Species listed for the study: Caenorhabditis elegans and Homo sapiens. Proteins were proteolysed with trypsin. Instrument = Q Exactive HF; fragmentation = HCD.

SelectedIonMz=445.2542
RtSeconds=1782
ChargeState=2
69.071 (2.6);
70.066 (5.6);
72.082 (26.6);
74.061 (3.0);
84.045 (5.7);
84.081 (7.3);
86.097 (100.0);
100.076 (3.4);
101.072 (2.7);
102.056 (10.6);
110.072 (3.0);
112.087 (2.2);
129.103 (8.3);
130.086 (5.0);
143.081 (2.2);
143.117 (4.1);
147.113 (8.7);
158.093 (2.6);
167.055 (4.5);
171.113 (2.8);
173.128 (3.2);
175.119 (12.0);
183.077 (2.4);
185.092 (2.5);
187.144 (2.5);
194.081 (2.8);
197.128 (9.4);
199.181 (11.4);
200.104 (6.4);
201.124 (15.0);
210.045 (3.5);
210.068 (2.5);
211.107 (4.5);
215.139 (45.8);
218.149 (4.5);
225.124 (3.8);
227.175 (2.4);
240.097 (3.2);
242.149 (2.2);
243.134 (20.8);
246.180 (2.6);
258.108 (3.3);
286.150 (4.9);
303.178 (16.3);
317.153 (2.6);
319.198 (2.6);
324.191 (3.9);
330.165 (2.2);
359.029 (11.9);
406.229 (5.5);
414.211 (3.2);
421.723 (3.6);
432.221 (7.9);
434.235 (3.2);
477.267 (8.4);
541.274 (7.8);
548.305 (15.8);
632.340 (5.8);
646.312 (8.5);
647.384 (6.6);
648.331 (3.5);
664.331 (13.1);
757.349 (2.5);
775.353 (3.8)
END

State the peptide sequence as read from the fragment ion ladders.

Neutral mass 888.494 Da (precursor m/z 445.2542, 2+).

Series: y; read from: C-terminus; start: water plus a proton (19.018):
y1 147.113: +128.095 = K
y2 218.149: +71.036 = A
y3 319.198: +101.049 = T
y4 406.229: +87.031 = S
y5 477.267: +71.038 = A
y6 548.305: +71.038 = A
From: last y ion; to: whole peptide (MH+); difference: 341.20 = a gap that this step does not resolve

Result: <341.20>AASTAK, incomplete where a mass is shown.

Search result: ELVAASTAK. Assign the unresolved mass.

341.20: ELV, 341.195 by calculation
Peptide mass: 888.492 Da (calculated).

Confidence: 99%
Identified fragments: 86.097 -> immonium L/I | 215.139 -> a2 | 72.082 -> immonium V | 243.134 -> b2 | 548.305 -> y6 | 201.124 -> y2-NH3 | 102.056 -> a1 | 147.113 -> y1 | 477.267 -> y5 | 129.103 -> y1-H2O | 84.081 -> immonium K-NH3 | 84.045 -> immonium E-H2O | 406.229 -> y4 | 130.086 -> y1-NH3 | 218.149 -> y2 | 143.117 -> internal VA-CO | 324.191 -> y7++ | 225.124 -> b2-H2O | 74.061 -> immonium T | 171.113 -> internal VA | 319.198 -> y3 | 242.149 -> internal VAA | 143.081 -> internal AA